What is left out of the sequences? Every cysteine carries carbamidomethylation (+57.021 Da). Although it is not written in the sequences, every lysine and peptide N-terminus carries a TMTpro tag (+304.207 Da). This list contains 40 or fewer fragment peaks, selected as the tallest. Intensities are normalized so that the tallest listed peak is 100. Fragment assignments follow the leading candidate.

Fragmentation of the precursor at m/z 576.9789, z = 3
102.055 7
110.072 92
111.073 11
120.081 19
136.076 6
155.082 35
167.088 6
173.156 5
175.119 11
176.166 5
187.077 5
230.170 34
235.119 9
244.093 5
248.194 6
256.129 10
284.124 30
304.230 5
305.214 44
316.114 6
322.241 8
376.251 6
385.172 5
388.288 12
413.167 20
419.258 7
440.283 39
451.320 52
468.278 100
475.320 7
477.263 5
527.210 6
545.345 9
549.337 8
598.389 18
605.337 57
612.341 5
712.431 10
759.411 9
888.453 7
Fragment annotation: 451.32 y1 +K, 598.39 y2 +F, 712.43 y3 +N, 468.28 b1 +Y, 605.34 b2 +H, 759.41 b4 +PG, 888.45 b5 +E, 440.28 a1, 155.08 PG internal, 235.12 HP internal, 244.09 EN internal, 284.12 PGE internal, 316.11 GEE internal, 413.17 PGEE internal, 527.21 PGEEN internal, 102.06 immonium E, 110.07 immonium H, 120.08 immonium F, 136.08 immonium Y, 305.21 tag ion, 111.07 immonium H M+1
Leading candidate: YHPGEENFK
Confidence: confident, 99%
Chemical formula: C67[13C]14H119N15[15N]4O22 | Monoisotopic mass: 1727.9128 Da | Precursor error: +1.2 ppm | Explained intensity: 78% | Bond coverage: 7 of 8 | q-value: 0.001 | Taxon: Homo sapiens | Order taken from the database: P3-G4

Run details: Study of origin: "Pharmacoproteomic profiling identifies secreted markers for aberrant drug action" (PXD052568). The sample was sourced from Homo sapiens. Conditions of this sample: strain: HepaRG. Protease used: trypsin.